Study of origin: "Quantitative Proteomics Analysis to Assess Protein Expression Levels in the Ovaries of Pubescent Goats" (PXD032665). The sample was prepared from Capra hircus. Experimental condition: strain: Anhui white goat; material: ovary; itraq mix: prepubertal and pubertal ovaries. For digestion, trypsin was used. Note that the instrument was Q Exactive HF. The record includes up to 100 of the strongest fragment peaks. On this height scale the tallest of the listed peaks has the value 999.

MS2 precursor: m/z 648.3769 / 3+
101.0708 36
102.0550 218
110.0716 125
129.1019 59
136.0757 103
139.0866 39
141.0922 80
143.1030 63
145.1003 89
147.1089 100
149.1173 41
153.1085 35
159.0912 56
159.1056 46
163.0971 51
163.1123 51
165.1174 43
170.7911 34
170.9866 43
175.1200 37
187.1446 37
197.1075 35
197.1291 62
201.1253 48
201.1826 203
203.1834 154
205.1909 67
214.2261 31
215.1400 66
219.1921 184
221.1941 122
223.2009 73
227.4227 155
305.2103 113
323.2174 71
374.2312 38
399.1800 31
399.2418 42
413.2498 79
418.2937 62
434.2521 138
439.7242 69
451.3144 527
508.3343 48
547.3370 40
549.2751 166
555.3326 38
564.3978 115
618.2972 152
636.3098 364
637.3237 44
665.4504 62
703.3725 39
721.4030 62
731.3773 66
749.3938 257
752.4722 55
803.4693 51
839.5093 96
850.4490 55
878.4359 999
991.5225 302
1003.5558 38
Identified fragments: 878.44: b5, 451.31: y1, 636.31: b3, 991.52: b6, 749.39: b4, 102.06: E immonium, 549.28: b2, 618.30: b3-H2O, 434.25: b1, 564.40: y2, 305.21: whole tag, 839.51: y5, 731.38: b4-H2O, 721.40: a4, 665.45: y3, 752.47: y4
Assignment: [iTRAQ8plex]-EN[Deamidated]SIEILSSTIK[iTRAQ8plex] (confident, 99%)
Calculated mass: 1942.1084 Da; Explained intensity: 54%; From protein: CXXC motif containing zinc binding protein (CZIB, A0A8C2NRE8); Position in protein: 73-84; Species: Capra hircus; Neutral mass: 1942.109 Da; Order not shown by the fragments: none